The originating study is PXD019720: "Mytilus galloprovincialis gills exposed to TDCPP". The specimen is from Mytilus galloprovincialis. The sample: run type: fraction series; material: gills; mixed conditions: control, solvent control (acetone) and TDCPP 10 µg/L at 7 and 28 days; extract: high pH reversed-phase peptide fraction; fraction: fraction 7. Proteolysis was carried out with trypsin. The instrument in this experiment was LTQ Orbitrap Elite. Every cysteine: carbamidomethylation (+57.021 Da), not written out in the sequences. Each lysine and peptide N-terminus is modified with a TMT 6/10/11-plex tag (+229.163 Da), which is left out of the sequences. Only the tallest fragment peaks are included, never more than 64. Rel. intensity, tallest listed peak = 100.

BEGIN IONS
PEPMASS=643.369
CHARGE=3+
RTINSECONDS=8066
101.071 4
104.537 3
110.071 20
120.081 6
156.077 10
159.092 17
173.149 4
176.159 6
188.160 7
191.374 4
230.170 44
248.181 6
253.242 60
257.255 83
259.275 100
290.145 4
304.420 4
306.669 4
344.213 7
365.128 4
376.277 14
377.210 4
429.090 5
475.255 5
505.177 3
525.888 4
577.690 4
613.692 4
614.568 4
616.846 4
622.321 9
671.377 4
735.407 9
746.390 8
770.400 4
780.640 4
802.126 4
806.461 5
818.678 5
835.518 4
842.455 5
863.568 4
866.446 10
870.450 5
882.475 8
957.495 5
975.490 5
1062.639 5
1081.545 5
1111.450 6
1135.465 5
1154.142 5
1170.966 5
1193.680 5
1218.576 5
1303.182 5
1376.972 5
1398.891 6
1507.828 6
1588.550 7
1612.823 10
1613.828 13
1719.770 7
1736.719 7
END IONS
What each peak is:
| m/z | ion |
|---|---|
| 376.277 | y1 |
| 344.213 | b1 |
| 475.255 | b2 |
| 622.321 | b3 |
| 735.407 | b4 |
| 866.446 | b5 |
| 120.081 | imm F |
| 230.170 | intact tag |
Peptide call: NMFLMVDKDK
Match probability: 90%
Runners-up: none close
Molecular formula: C78[13C]12H149N16[15N]3O22S2
Explained intensity: 16%
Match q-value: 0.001
From protein: NAD(P)H oxidase (H2O2-forming) (MGAL_10B090349, A0A8B6GX76)
Protein positions: 875-884
Observed mass: 1927.085 Da